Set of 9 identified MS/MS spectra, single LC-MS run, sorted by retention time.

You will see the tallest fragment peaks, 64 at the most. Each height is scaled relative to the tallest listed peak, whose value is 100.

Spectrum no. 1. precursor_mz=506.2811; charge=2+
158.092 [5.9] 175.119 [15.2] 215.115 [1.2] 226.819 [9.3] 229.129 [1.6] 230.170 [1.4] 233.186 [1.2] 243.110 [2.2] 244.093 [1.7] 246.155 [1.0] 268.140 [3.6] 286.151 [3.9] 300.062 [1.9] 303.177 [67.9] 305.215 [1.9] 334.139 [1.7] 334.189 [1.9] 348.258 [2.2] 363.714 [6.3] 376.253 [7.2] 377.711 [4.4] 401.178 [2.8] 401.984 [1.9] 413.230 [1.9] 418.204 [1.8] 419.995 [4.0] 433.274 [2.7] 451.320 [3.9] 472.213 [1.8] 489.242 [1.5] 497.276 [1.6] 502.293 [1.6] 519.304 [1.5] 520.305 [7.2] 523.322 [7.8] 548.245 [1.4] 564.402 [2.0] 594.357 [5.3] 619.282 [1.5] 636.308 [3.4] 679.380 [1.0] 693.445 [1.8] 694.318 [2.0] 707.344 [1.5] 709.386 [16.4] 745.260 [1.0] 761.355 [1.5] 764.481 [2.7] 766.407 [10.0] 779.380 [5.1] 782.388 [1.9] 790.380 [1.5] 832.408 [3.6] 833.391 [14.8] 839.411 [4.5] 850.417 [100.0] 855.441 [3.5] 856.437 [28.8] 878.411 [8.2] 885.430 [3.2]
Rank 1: (tmtpro)-AFADGAR
Assignment confidence: 0.99
Theoretical neutral mass: 1010.5470 Da; Residues whose order the peaks leave open: none
Peak assignments: 158.092 (y1-NH3) | 175.119 (y1) | 229.129 (y2-NH3) | 244.093 (int ADG) | 246.155 (y2) | 286.151 (y3-NH3) | 303.177 (y3) | 305.215 (tag ion) | 334.139 (int FAD) | 348.258 (a1) | 376.253 (b1) | 401.178 (y4-NH3) | 418.204 (y4) | 472.213 (y5-NH3) | 489.242 (y5) | 497.276 (p-H2O²⁺) | 523.322 (b2) | 594.357 (b3) | 619.282 (y6-NH3) | 636.308 (y6) | 709.386 (b4) | 766.407 (b5)

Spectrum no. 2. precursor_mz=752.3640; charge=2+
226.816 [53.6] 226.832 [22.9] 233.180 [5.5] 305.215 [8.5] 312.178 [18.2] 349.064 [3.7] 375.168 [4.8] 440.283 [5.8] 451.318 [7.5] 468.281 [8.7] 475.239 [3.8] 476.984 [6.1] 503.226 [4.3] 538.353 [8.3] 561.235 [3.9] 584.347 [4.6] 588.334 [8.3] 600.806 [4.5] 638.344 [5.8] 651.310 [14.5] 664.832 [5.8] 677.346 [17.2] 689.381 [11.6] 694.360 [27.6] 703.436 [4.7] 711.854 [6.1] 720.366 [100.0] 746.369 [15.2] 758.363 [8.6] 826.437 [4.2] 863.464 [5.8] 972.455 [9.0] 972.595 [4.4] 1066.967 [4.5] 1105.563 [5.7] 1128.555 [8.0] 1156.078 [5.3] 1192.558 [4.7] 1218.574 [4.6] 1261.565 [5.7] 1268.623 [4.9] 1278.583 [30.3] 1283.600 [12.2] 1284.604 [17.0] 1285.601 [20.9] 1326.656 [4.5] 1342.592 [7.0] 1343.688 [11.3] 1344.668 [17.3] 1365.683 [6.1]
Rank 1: (tmtpro)-YYDLGM(ox)EHR
Assignment confidence: 0.90
Theoretical neutral mass: 1502.7149 Da; Residues whose order the peaks leave open: Y2-D3, L4-E7, H8-R9
Peak assignments: 305.215 (tag ion) | 312.178 (y2) | 440.283 (a1) | 468.281 (b1) | 694.360 (y6-CH4SO) | 720.366 (p-CH4SO²⁺) | 746.369 (b3) | 758.363 (y6) | 972.455 (y8-CH4SO) | 1128.555 (b7-CH4SO) | 1192.558 (b7)

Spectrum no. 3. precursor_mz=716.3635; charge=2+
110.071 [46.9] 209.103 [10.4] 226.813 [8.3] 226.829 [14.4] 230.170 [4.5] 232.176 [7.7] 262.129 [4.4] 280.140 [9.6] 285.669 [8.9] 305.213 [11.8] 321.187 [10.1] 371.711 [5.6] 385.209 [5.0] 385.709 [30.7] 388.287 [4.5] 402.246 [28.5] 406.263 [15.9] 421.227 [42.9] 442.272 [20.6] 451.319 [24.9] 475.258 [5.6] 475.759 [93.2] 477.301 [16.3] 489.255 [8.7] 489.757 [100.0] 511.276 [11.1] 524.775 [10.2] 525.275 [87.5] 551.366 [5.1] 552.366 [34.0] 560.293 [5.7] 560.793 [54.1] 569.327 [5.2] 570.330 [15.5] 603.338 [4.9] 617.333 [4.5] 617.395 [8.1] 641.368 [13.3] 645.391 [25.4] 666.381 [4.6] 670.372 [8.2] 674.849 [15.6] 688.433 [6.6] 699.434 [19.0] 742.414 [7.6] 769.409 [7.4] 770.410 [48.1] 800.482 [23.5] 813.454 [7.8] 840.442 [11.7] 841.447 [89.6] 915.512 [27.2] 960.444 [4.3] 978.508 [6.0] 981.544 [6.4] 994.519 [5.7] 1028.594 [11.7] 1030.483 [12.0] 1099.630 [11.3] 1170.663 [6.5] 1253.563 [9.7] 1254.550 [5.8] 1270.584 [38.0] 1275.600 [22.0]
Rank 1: (tmtpro)-TYTMNDLNR
Assignment confidence: 0.90
Theoretical neutral mass: 1430.7149 Da; Residues whose order the peaks leave open: M4-D6, L7-R9
Peak assignments: 305.213 (tag ion) | 402.246 (y3) | 406.263 (b1) | 569.327 (b2) | 670.372 (b3) | 1030.483 (b6)
Another precursor seems to contribute: (tmtpro)-HQAEAHAAIDTFTK(tmtpro), charge 3, m/z 716.73; its peaks: 451.319 (y1) | 552.366 (y2) | 570.330 (b2) | 641.368 (b3) | 699.434 (y3) | 770.410 (b4) | 800.482 (y4) | 841.447 (b5) | 915.512 (y5) | 978.508 (b6) | 1028.594 (y6) | 1099.630 (y7) | 1170.663 (y8)

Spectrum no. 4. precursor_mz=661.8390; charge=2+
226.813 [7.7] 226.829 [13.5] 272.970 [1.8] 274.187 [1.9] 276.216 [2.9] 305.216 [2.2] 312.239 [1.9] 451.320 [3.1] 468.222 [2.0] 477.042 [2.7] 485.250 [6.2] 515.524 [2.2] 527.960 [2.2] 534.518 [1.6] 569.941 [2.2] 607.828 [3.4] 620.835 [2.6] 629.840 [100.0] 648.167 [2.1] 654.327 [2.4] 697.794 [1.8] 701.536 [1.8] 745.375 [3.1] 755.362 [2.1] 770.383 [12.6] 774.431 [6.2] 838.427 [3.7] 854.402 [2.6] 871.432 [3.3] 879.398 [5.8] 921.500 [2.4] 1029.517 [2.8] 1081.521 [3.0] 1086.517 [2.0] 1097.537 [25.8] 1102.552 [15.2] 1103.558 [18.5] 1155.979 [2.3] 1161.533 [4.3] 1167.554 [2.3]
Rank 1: (tmtpro)-M(ox)TVGEFYR
Assignment confidence: 0.90
Theoretical neutral mass: 1321.6661 Da; Residues whose order the peaks leave open: V3-E5, F6-R8
Peak assignments: 305.216 (tag ion) | 468.222 (y3-NH3) | 485.250 (y3) | 629.840 (p-CH4SO²⁺) | 770.383 (y6) | 774.431 (b5-CH4SO) | 838.427 (b5) | 854.402 (y7-NH3) | 871.432 (y7) | 921.500 (b6-CH4SO)

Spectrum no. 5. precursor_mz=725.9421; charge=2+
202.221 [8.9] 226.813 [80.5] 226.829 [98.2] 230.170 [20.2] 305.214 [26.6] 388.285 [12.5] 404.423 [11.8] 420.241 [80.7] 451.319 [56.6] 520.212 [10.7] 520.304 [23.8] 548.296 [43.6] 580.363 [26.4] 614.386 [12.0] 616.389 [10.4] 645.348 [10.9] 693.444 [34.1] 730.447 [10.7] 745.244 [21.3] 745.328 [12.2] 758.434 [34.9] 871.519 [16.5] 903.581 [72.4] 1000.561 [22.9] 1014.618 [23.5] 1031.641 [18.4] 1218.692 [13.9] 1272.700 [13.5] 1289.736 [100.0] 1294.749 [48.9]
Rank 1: (tmtpro)-DQPILEK(tmtpro)
Assignment confidence: 0.99
Theoretical neutral mass: 1449.8688 Da; Residues whose order the peaks leave open: none
Peak assignments: 305.214 (tag ion) | 420.241 (b1) | 451.319 (y1) | 520.304 (a2) | 548.296 (b2) | 580.363 (y2) | 645.348 (b3) | 693.444 (y3) | 758.434 (b4) | 871.519 (b5) | 903.581 (y5) | 1000.561 (b6) | 1014.618 (y6-NH3) | 1031.641 (y6)

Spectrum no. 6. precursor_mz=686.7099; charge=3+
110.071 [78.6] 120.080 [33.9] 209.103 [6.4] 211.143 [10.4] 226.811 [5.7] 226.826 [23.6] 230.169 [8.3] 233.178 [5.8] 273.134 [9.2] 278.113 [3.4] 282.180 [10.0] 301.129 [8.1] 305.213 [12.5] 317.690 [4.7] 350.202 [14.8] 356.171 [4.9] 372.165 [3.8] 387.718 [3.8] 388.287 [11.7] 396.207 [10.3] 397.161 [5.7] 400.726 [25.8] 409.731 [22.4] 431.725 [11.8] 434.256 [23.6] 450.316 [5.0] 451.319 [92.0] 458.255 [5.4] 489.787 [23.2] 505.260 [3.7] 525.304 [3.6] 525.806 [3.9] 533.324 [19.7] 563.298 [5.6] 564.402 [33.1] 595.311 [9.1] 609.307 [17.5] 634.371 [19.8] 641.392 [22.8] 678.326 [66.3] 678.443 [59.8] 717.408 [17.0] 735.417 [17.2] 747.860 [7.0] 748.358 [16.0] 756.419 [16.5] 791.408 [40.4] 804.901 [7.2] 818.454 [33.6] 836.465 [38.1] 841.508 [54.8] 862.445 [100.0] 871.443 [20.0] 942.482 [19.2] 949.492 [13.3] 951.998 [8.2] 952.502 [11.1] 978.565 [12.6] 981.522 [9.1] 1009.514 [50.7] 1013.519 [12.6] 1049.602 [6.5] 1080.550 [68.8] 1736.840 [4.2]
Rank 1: (tmtpro)-EEDLAFAHYNLK(tmtpro)
Assignment confidence: 0.99
Theoretical neutral mass: 2057.1079 Da; Residues whose order the peaks leave open: none
Peak assignments: 110.071 (Imm-H) | 120.080 (Imm-F) | 209.103 (int AH) | 273.134 (int HY-CO) | 278.113 (int YN) | 301.129 (int HY) | 305.213 (tag ion) | 356.171 (int FAH) | 372.165 (int AHY) | 434.256 (b1) | 451.319 (y1) | 489.787 (y5²⁺) | 525.304 (y6²⁺) | 525.806 (y6²⁺ iso1) | 563.298 (b2) | 564.402 (y2) | 609.307 (b8²⁺) | 678.326 (b3) | 678.443 (y3) | 747.860 (b10²⁺) | 791.408 (b4) | 841.508 (y4) | 862.445 (b5) | 978.565 (y5) | 981.522 (a6) | 1009.514 (b6) | 1049.602 (y6) | 1080.550 (b7)

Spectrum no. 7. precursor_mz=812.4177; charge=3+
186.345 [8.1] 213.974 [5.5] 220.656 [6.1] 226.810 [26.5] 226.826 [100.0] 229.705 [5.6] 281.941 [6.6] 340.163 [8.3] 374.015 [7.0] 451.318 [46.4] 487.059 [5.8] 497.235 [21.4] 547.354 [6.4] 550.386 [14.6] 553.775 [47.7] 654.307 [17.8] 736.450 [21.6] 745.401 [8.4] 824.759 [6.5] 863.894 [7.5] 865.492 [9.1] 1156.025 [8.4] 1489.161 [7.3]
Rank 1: (tmtpro)-DM(ox)SPQNIMVSFEGEVK(tmtpro)
Assignment confidence: 0.90
Theoretical neutral mass: 2434.2369 Da; Residues whose order the peaks leave open: D1-S3, P4-F11, G13-E14
Peak assignments: 340.163 (int PQN) | 451.318 (y1) | 550.386 (y2) | 654.307 (b3) | 736.450 (y4) | 865.492 (y5)

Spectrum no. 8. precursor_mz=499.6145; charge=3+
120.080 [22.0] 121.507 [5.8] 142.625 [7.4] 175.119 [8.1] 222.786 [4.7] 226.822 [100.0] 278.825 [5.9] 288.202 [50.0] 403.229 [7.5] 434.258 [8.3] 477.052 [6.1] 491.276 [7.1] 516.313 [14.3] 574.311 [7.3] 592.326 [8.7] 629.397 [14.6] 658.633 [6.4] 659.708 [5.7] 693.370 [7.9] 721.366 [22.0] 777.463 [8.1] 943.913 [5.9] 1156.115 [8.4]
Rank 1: (tmtpro)-EGTEFLLDIR
Assignment confidence: 0.99
Theoretical neutral mass: 1495.8207 Da; Residues whose order the peaks leave open: none
Peak assignments: 120.080 (Imm-F) | 175.119 (y1) | 288.202 (y2) | 403.229 (y3) | 434.258 (b1) | 491.276 (b2) | 516.313 (y4) | 574.311 (b3-H2O) | 592.326 (b3) | 629.397 (y5) | 693.370 (a4) | 721.366 (b4)

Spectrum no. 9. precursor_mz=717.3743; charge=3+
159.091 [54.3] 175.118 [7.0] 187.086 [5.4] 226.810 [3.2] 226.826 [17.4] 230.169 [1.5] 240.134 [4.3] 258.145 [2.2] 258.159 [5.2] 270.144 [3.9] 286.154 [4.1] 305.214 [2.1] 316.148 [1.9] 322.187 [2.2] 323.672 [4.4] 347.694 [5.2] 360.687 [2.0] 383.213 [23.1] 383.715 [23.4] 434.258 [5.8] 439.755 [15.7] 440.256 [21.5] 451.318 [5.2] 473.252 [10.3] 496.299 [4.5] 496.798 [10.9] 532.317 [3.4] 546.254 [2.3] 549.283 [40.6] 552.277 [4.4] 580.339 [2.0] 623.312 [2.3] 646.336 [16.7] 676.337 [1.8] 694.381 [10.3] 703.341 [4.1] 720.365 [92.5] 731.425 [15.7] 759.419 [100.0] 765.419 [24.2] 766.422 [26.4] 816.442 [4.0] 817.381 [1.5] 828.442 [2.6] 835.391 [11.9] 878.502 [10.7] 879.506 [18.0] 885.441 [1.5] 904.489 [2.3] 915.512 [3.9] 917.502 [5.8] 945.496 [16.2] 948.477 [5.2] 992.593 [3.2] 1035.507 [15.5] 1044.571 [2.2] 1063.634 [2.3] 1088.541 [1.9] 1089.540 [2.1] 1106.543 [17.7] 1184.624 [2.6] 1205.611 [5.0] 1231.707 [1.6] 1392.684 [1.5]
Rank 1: (tmtpro)-EDPLWVASIDPATFER
Assignment confidence: 0.99
Theoretical neutral mass: 2149.1016 Da; Residues whose order the peaks leave open: T13-E15
Peak assignments: 159.091 (Imm-W) | 175.118 (y1) | 240.134 (int VAS-H2O) | 258.145 (int VAS) | 258.159 (int WV-CO) | 270.144 (int PAT) | 286.154 (int WV) | 305.214 (tag ion) | 316.148 (int SID) | 360.687 (y6²⁺) | 434.258 (b1) | 546.254 (int PATFE) | 549.283 (b2) | 552.277 (y4) | 623.312 (y5) | 646.336 (b3) | 703.341 (y6-NH3) | 720.365 (y6) | 731.425 (a4) | 759.419 (b4) | 817.381 (y7-H2O) | 835.391 (y7) | 917.502 (a5) | 945.496 (b5) | 948.477 (y8) | 1035.507 (y9) | 1044.571 (b6) | 1088.541 (y10-H2O) | 1089.540 (y10-H2O iso1) | 1106.543 (y10) | 1184.624 (b8-H2O) | 1205.611 (y11)

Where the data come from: Sample origin: Bdellovibrio bacteriovorus HD100. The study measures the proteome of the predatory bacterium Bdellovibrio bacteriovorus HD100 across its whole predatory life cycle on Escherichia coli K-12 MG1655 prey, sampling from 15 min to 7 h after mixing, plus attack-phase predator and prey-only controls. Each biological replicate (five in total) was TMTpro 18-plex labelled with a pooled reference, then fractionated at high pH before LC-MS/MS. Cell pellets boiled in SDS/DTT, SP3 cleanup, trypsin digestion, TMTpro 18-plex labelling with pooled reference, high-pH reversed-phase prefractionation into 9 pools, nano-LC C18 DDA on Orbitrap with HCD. Proteolytic enzyme: trypsin. MS instrument: Orbitrap Fusion Lumos.